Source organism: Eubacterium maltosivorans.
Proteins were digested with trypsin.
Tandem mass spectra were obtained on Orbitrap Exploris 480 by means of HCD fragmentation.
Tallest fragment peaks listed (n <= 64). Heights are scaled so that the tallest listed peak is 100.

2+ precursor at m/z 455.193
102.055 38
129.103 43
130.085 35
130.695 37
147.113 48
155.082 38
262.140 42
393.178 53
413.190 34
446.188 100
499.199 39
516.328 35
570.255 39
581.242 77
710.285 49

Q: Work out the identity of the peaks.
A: 102.055 (immonium E), 129.103 (y1-H2O), 130.085 (y1-NH3), 147.113 (y1), 262.140 (y2), 393.178 (y3), 446.188 (prec-H2O^2), 499.199 (b5-H2O), 581.242 (y5), 710.285 (y6)

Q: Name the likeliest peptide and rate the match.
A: QAEGMMDK 0.99